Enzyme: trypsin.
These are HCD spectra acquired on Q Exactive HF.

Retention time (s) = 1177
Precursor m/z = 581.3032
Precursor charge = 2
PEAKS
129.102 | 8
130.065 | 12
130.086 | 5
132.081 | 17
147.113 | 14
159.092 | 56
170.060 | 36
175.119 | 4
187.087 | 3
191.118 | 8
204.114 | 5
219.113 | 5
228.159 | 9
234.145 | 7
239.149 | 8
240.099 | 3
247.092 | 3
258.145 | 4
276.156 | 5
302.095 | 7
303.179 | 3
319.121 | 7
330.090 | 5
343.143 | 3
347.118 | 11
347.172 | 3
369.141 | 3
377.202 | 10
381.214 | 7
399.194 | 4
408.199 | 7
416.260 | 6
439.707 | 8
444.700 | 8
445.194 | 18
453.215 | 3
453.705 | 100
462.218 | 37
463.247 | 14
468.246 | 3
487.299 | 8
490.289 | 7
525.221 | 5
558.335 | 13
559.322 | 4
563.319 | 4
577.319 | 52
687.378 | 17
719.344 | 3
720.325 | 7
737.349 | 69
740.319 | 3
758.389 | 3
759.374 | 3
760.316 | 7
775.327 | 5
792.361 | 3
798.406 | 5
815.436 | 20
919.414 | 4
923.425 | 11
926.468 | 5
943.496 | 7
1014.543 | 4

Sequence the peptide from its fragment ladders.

A neutral mass of 1160.592 Da follows from the precursor at m/z 581.3032 with charge 2+.

y series, read from the C-terminus, beginning at water plus a proton (19.018):
y1 175.119: +156.101 = R
y2 303.179: +128.060 = Q
y3 416.260: +113.081 = L/I
y4 487.299: +71.039 = A
y5 558.335: +71.036 = A
y6 687.378: +129.043 = E
y7 815.436: +128.058 = Q
y8 943.496: +128.060 = Q
y9 1014.543: +71.047 = A
Remainder from the last y ion to MH+: 147.06 = F

Take a proton (1.007) as the start and read the b series from the N-terminus:
b2 219.113: +218.106 = a gap that may be A + F (this step gives no order)
b3 347.172: +128.059 = Q

Calculated mass 1160.594 Da; matched peptide FAQQEAALQR. The mass differences alone cannot distinguish L from I.

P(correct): 99%
Annotated peaks: 175.119 (y_1) | 303.179 (y_2) | 416.260 (y_3) | 487.299 (y_4) | 558.335 (y_5) | 687.378 (y_6) | 815.436 (y_7) | 943.496 (y_8) | 1014.543 (y_9) | 219.113 (b_2) | 347.172 (b_3) | 798.406 (y_7-NH3) | 926.468 (y_8-NH3) | 463.247 (y_8-H2O²⁺) | 191.118 (a_2)